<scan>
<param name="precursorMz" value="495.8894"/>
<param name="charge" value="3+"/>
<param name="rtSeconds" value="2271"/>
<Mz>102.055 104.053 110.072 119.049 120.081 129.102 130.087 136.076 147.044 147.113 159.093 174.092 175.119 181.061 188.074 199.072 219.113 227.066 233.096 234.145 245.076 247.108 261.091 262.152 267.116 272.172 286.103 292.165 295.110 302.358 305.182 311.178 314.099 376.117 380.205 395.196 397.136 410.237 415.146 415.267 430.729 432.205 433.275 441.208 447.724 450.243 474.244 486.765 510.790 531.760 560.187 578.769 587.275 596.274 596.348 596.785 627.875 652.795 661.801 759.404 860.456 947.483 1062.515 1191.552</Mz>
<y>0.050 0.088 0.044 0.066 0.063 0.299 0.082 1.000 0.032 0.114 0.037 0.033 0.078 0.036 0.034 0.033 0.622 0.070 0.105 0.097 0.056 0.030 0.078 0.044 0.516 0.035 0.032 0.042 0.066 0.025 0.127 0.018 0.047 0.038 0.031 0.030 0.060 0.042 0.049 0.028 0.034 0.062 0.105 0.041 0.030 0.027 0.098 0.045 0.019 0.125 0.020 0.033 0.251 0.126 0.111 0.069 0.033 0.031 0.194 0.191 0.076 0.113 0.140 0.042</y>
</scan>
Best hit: YMEDSTYYKASK
Probability: 0.99
Alternatives: none found
PTMs: none | Molecular formula: C66H96N14O23S | Theoretical neutral mass: 1484.6493 Da | Error: -2.0 ppm | Bonds covered: 11 of 11 | Protein match: Focal adhesion kinase 1 (PTK2, Q05397) | Residues: 570-581 | Organism: Homo sapiens | Stretches of unproven order: none
Fragment assignments:
ion	m/z
imm. E	102.055
imm. M	104.053
y1-18	129.102
y1-17	130.087
imm. Y	136.076
y1	147.113
int(ED-18)	227.066
int(ME-28)	233.096
y2	234.145
int(ED)	245.076
int(ME)	261.091
a2	267.116
int(YK)	292.165
b2	295.110
y3	305.182
int(MED)	376.117
y6(2+)	380.205
y4-18	415.267
y7(2+)	430.729
y4	433.275
y8(2+)	474.244
y9(2+)	531.760
y10-18(2+)	587.275
y10(2+)	596.274
y5	596.348
y11-18(2+)	652.795
y11(2+)	661.801
y6	759.404
y7	860.456
y8	947.483
y9	1062.515
y10	1191.552

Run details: Sample from Homo sapiens. Sample conditions: material: cultured breast cancer cells. The proteins were cleaved with trypsin. The fragments were produced by HCD.